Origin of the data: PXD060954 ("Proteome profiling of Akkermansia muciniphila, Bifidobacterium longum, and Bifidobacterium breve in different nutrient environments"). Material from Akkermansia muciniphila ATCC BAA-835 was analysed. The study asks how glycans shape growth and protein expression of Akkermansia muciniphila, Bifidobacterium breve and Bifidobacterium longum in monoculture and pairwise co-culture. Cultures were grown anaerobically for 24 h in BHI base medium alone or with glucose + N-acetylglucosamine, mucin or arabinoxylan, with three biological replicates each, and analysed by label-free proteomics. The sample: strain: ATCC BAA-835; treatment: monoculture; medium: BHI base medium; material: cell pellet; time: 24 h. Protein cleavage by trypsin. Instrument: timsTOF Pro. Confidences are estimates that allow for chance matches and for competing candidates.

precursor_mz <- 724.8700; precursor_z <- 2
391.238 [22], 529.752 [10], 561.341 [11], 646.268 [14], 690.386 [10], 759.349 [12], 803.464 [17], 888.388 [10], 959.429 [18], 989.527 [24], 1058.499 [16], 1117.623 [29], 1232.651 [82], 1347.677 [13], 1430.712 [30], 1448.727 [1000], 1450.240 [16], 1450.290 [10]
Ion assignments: y3 391.238, y5 561.341, y6 690.386, y7 803.464, y9 989.527, y10 1117.623, y11 1232.651, y12 1347.677, b6 646.268, b7 759.349, b8 888.388, b9 959.429, b10 1058.499, b10^2+ 529.752, precursor 1448.727
Proposed sequence: TDDKGELEAVMLK
Confidence: very strong
Mass error: +1.8 ppm
Share of listed intensity explained: 96%
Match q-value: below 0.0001
Protein match: Thioredoxin reductase (Amuc_1269, B2URK9)
Protein positions: 208-220
Taxon: Akkermansia muciniphila
Order not shown by the fragments: G5-E6, M11-K13